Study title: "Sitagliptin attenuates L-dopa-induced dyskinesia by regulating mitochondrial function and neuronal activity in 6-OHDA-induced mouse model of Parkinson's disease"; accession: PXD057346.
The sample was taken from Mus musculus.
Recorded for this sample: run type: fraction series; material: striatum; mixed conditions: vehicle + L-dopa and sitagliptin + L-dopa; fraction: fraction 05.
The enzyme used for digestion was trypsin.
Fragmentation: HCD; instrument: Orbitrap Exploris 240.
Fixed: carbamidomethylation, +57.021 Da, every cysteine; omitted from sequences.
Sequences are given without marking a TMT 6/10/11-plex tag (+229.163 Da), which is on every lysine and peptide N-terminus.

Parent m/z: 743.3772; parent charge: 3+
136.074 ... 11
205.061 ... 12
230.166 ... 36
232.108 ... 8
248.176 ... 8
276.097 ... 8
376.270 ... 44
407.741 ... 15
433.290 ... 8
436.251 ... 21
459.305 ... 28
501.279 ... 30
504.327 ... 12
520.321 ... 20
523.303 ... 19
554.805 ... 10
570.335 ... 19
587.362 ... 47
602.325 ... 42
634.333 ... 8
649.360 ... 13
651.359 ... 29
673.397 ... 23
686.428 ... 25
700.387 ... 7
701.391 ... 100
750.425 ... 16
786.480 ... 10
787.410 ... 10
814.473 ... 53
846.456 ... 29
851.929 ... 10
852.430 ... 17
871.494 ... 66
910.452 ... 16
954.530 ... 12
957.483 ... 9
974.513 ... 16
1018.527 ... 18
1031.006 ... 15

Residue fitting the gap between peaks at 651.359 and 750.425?
Observed difference: 99.066. Matching residue: valine (V). Residue mass: 99.068.

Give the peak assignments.
205.061 [GM[Oxidation] internal] | 230.166 [whole tag] | 276.097 [QM[Oxidation] internal] | 376.270 [y1] | 459.305 [y2-CH4SO] | 501.279 [b3] | 523.303 [y2] | 587.362 [y3-CH4SO] | 602.325 [b4] | 634.333 [y3-NH3] | 651.359 [y3] | 673.397 [a5] | 686.428 [y4-CH4SO] | 701.391 [b5] | 750.425 [y4] | 786.480 [a6] | 814.473 [b6] | 846.456 [y5-CH4SO] | 871.494 [b7] | 910.452 [y5] | 954.530 [b8-CH4SO] | 974.513 [y6-CH4SO] | 1018.527 [b8]

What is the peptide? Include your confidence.
VGDTVLGM[Oxidation]ATQCVQM[Oxidation]K
Probability: 0.99

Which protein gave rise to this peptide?
Protein argonaute-2 (Ago2, Q8CJG0), residues 536 to 551.

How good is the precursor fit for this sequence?
Compared with the calculated m/z (743.3878), the error amounts to -14.3 ppm.